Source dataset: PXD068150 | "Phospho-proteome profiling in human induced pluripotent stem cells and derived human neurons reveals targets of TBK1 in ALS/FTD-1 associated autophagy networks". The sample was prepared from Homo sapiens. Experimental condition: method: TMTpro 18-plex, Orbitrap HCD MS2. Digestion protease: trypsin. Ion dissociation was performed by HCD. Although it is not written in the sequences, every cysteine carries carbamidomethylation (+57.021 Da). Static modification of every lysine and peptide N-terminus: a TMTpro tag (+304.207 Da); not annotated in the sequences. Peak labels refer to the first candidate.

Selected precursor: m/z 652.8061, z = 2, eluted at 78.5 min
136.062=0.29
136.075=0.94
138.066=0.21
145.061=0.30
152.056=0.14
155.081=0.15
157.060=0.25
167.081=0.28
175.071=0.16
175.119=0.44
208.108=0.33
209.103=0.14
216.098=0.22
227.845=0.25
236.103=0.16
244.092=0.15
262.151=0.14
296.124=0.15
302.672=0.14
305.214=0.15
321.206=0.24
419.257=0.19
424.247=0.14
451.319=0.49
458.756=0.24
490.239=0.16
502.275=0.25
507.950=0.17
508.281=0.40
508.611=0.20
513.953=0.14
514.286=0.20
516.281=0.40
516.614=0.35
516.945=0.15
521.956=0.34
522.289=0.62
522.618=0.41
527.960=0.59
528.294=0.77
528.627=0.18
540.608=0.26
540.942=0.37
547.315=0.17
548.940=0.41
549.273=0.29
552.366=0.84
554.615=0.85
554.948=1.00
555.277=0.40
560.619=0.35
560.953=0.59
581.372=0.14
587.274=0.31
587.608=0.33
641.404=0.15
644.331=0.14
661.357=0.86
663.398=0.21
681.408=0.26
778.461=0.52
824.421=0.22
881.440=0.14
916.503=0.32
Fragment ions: 136.075 [immonium Y] | 175.071 [y2-H2O] | 305.214 [whole tag] | 419.257 [b1] | 547.315 [b2] | 644.331 [b4-NH3] | 661.357 [b4] | 824.421 [b5] | 881.440 [b6]
Candidate: NQGGYGGSSSS
Probability correct: 65%
Competing matches: none in contention